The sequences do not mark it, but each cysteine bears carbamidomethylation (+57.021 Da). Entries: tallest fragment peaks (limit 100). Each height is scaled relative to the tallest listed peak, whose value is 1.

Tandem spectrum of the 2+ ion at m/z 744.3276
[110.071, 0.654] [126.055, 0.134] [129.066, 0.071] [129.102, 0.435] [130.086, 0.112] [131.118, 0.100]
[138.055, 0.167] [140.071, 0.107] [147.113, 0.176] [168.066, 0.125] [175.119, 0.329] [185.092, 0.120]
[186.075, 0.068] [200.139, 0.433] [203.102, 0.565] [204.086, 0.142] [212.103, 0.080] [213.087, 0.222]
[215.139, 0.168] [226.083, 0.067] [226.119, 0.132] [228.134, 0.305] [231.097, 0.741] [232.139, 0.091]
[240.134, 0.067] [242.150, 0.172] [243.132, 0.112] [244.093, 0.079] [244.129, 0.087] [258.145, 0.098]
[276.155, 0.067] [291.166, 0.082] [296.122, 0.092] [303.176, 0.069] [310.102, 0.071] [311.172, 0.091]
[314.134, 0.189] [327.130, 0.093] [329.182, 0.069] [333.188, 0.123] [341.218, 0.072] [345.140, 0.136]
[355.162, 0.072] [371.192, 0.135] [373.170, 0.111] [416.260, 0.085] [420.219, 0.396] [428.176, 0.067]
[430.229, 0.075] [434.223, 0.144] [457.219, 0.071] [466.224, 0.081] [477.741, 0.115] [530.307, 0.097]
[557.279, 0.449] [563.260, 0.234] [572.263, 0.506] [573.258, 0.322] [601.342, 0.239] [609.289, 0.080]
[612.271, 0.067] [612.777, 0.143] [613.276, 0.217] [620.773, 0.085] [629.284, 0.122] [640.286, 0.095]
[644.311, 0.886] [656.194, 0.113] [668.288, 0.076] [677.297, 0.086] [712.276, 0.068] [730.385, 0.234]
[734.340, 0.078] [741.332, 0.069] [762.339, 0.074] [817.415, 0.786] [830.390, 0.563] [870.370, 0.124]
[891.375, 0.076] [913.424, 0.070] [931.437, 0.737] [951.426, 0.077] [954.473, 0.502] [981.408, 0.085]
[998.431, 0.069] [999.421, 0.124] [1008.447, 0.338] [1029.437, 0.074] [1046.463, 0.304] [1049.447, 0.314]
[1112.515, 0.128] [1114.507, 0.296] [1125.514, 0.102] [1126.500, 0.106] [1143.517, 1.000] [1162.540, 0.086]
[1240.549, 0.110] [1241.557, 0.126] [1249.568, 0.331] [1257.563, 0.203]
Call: TENPDTWSHSTGR [99%]
Modifications: none; Monoisotopic mass: 1486.6437 Da; Cleavages seen: 11 of 12
Fragment matches:
mz,ion
175.12,y1 +R
232.14,y2 +G
333.19,y3 +T
420.22,y4 +S
557.28,y5 +H
644.31,y6 +S
830.39,y7 +W
931.44,y8 +T
466.22,y8^2
1046.46,y9 +D
1143.52,y10 +P
572.26,y10^2
1257.56,y11 +N
629.28,y11^2
231.10,b2 +TE
345.14,b3 +N
913.42,y8-H2O
457.22,y8-H2O^2
1029.44,y9-NH3
1125.51,y10-H2O
1126.50,y10-NH3
563.26,y10-H2O^2
620.77,y11-NH3^2
213.09,b2-H2O
327.13,b3-H2O
203.10,a2
212.10,internal NP
226.08,internal EN-H2O
244.09,internal EN
296.12,internal PDT-H2O
314.13,internal PDT
428.18,internal NPDT
110.07,immonium H
Likely interfering peptide: LEQCHSEANLQR/2 at m/z 742.85, with b2 243.13, y2 303.18, b3 371.19, y3 416.26, y4 530.31, y5 601.34, y6 730.39, y7 817.42, y8 954.47, y9 1114.51

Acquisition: The sample was obtained from Ovis aries. Sample conditions: strain: hair sheep. The digesting enzyme was trypsin. Data were collected on Q Exactive Plus.